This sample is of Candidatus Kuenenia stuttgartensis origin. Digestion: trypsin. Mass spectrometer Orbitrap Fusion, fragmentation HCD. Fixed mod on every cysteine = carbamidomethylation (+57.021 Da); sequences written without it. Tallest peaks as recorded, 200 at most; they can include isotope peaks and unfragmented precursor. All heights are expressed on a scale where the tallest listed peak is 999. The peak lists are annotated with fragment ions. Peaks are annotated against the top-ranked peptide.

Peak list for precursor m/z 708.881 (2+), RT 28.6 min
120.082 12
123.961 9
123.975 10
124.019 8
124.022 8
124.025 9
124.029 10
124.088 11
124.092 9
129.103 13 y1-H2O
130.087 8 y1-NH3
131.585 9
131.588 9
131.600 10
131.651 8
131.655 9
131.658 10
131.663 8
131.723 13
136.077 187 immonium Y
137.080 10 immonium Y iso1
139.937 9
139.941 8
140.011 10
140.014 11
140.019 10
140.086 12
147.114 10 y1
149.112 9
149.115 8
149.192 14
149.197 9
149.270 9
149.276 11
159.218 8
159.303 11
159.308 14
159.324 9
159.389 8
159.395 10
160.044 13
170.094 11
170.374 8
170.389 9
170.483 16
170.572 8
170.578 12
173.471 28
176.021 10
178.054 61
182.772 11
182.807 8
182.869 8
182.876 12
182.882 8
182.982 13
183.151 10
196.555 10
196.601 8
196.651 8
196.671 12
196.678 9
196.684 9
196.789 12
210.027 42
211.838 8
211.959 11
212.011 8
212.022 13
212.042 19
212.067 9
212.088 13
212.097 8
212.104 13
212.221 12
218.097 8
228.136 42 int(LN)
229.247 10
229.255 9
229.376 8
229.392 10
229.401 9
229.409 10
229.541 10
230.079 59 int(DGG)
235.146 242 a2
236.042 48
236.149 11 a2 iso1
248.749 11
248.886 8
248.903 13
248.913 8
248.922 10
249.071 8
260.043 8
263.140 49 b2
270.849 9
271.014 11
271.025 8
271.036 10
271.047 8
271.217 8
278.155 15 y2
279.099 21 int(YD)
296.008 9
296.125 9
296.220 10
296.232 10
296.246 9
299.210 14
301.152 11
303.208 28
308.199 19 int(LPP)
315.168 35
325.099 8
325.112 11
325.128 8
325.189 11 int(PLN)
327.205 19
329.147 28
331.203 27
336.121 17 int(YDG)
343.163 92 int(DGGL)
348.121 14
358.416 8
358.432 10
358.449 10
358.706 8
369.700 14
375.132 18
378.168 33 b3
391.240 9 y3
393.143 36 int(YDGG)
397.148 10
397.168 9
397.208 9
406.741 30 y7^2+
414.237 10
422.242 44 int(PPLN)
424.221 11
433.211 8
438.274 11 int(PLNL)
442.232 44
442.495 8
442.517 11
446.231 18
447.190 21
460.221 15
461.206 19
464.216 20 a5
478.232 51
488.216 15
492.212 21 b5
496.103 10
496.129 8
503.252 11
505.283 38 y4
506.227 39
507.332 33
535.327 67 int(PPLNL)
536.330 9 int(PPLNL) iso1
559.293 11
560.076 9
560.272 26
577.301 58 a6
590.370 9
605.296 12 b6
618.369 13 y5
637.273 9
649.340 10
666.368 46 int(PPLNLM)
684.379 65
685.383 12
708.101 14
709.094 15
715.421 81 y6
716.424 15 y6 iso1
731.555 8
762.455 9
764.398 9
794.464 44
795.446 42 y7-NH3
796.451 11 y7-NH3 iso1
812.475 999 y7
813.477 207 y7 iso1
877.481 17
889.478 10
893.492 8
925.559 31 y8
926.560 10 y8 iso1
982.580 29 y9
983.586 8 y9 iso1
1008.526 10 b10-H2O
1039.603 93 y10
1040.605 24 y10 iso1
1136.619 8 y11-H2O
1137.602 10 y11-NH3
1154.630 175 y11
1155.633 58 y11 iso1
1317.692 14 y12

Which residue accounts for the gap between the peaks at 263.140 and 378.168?
The gap amounts to 115.028; the matching residue is aspartate (D) at residue mass 115.027.

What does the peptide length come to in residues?
Number of residues: 13.

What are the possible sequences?
VYDGGLPPLNLMK
How sure: firm, 99%
Competing matches: none close